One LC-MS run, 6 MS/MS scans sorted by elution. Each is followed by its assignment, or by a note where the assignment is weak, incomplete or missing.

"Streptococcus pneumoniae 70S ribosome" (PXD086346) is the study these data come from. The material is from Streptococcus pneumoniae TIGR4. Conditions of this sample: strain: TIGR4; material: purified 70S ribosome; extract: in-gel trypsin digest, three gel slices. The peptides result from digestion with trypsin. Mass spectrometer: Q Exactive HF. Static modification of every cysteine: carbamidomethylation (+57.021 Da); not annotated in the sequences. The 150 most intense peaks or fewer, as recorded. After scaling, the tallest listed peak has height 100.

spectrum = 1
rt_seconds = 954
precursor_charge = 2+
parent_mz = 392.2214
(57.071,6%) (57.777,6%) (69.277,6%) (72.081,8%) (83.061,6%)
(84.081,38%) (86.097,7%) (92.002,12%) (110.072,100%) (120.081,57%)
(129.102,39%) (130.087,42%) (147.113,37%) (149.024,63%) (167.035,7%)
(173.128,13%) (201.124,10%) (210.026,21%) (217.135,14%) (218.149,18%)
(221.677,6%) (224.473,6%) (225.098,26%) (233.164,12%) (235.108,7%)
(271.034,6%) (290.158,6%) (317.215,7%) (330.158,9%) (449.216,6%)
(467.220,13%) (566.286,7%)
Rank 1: HSIEVAK (prob. 95%)
Monoisotopic mass: 782.4287 Da; Precursor neutral mass: 782.428 Da
Peak labels: 110.072 = immonium H; 130.087 = y1-NH3; 129.102 = y1-H2O; 84.081 = immonium K-NH3; 147.113 = y1; 225.098 = b2; 218.149 = y2; 467.220 = b4; 201.124 = y2-NH3; 72.081 = immonium V; 317.215 = y3; 86.097 = immonium L/I; 566.286 = b5; 449.216 = b4-H2O

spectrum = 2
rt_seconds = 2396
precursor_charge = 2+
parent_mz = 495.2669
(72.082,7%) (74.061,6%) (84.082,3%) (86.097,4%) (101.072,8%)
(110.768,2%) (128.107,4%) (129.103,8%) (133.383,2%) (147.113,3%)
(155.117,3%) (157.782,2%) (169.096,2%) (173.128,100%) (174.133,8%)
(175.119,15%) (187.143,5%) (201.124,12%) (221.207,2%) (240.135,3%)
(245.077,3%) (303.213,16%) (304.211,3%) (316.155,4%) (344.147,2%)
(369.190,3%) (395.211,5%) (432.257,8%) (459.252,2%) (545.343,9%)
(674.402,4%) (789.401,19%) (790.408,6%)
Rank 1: SLEEDLKR (prob. 70%)
Precursor neutral mass: 988.519 Da
Peak labels: 173.128 = a2; 789.401 = y6; 303.213 = y2; 175.119 = y1; 201.124 = b2; 174.133 = a2 13C; 790.408 = y6 13C; 395.211 = y6++; 86.097 = immonium L/I; 245.077 = internal ED; 84.082 = immonium K-NH3

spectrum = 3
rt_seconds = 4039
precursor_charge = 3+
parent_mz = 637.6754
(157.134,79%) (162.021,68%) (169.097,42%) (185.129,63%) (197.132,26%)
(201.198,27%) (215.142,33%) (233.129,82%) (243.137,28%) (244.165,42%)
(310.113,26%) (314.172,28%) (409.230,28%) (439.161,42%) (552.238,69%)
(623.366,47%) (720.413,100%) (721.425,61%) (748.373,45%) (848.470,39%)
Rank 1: DGHEIPVISGSVPPHLTR (prob. 90%)
Monoisotopic mass: 1910.0010 Da; Precursor neutral mass: 1910.004 Da
Peak labels: 720.413 = y6; 552.238 = b5; 623.366 = y5; 748.373 = b7; 439.161 = b4; 310.113 = b3

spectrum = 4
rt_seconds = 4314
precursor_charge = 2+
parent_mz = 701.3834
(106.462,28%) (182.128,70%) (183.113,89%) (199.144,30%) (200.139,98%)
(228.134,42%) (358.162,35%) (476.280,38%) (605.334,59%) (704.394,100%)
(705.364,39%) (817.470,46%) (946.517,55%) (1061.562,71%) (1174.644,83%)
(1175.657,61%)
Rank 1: QVLDEIVETSLR (prob. 99%)
Monoisotopic mass: 1400.7511 Da; Precursor neutral mass: 1400.752 Da
Peak labels: 704.394 = y6; 200.139 = a2; 1174.644 = y10; 1061.562 = y9; 1175.657 = y10 13C; 605.334 = y5; 946.517 = y8; 817.470 = y7; 228.134 = b2; 476.280 = y4; 358.162 = internal LDE

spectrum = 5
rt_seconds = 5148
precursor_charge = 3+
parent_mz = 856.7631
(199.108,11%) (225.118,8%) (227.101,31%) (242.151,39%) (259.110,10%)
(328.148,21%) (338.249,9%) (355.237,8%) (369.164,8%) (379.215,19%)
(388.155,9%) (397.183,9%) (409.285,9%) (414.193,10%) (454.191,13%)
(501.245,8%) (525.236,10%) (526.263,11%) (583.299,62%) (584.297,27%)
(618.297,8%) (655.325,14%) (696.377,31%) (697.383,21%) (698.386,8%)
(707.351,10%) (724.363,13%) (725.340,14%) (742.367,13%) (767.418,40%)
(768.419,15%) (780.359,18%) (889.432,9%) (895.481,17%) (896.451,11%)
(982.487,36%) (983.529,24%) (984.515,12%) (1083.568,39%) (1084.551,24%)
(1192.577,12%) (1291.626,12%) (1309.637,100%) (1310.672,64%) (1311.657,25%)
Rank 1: LQLNDASLQFEPETSQALGFGFR (prob. 99%)
Monoisotopic mass: 2567.2656 Da; Precursor neutral mass: 2567.267 Da
Peak labels: 1309.637 = y12; 583.299 = y5; 767.418 = y7; 242.151 = b2; 1083.568 = y10; 227.101 = internal EP; 696.377 = y6; 584.297 = y5 13C; 983.529 = b9; 328.148 = internal PET; 697.383 = y6 13C; 379.215 = y3; 895.481 = y8; 768.419 = y7 13C; 725.340 = b7-NH3; 655.325 = y12++; 742.367 = b7; 724.363 = b7-H2O; 1291.626 = y12-H2O; 199.108 = internal EP-CO; 698.386 = y6 13C2; 355.237 = b3

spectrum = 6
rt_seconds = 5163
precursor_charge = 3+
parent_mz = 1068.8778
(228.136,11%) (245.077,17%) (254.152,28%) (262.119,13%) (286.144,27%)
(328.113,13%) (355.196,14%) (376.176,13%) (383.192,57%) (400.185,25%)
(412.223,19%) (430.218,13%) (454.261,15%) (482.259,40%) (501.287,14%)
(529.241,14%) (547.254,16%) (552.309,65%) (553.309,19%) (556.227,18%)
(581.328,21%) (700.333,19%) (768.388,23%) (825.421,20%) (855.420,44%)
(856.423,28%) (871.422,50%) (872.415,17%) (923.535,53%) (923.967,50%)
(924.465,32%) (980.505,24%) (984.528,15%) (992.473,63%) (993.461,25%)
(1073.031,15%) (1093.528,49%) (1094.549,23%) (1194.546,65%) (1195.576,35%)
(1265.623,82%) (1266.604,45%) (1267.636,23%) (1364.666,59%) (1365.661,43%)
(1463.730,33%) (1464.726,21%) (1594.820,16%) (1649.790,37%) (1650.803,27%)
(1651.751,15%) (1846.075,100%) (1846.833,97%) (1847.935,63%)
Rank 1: VTTGGLGNFNVADIPVGEVVATTHSTDYLTR (prob. 90%)
Monoisotopic mass: 3203.6099 Da; Precursor neutral mass: 3203.612 Da
Peak labels: 1265.623 = y11; 1194.546 = y10; 552.309 = y4; 992.473 = y8; 1364.666 = y12; 383.192 = internal PVGE; 1093.528 = y9; 855.420 = y7; 1365.661 = y12 13C; 482.259 = internal PVGEV; 1649.790 = y15; 1463.730 = y13; 856.423 = y7 13C; 1650.803 = y15 13C; 768.388 = y6; 1464.726 = y13 13C; 581.328 = internal PVGEVV; 825.421 = y15++; 553.309 = y4 13C; 1594.820 = b17-H2O; 547.254 = y9++; 1073.031 = y20++; 376.176 = y6-NH3++